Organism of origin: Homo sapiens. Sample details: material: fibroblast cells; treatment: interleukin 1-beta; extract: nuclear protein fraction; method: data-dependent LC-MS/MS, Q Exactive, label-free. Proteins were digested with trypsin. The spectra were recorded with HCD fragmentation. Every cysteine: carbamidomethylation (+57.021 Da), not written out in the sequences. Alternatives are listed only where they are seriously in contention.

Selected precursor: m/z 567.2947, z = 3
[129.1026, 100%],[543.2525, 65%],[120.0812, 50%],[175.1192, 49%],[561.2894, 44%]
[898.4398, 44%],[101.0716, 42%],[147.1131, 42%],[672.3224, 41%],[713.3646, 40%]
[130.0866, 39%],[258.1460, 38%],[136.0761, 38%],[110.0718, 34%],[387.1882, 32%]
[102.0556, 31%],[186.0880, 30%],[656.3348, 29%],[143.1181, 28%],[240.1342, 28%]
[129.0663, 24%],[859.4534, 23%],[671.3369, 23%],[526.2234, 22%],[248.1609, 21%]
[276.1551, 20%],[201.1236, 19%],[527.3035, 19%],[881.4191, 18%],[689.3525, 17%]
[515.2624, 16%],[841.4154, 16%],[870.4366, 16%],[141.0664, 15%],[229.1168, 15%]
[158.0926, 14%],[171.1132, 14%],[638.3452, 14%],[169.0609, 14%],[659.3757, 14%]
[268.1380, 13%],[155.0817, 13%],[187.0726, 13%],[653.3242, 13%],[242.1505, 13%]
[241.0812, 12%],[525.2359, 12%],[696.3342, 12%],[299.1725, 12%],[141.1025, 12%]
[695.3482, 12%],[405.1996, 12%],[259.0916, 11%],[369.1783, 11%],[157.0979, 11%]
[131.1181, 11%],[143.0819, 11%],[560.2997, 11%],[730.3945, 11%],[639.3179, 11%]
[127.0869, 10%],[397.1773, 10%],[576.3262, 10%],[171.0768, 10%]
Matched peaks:
147.1131: y1
276.1551: y2
405.1996: y3
561.2894: y5
689.3525: y6
859.4534: y8
543.2525: b4
656.3348: b5
713.3646: b6
841.4154: b7
898.4398: b8
129.1026: y1-H2O
130.0866: y1-NH3
258.1460: y2-H2O
387.1882: y3-H2O
671.3369: y6-H2O
672.3224: y6-NH3
268.1380: b2-NH3
525.2359: b4-H2O
526.2234: b4-NH3
639.3179: b5-NH3
695.3482: b6-H2O
696.3342: b6-NH3
881.4191: b8-NH3
101.0716: a1
515.2624: a4
143.1181: int LG-CO
157.0979: int GV
158.0926: int GQ-CO
171.1132: int LG
186.0880: int GQ
201.1236: int VE-CO
229.1168: int VE
241.0812: int EE-H2O
242.1505: int LQ
259.0916: int EE
299.1725: int LGQ
102.0556: imm. E
Matches:
  QREELGQGLQGVEQ(deam)K, 99%
Modified residues: deamidation on Q14
Calculated monoisotopic mass: 1698.8537 Da
Precursor mass error: +5.0 ppm
Matched intensity: 67%
Protein match: Cytoskeleton-associated protein 4 (CKAP4, Q07065)
Organism: Homo sapiens
Observed mass: 1698.862 Da
Order not shown by the fragments: Q1-E4, G11-V12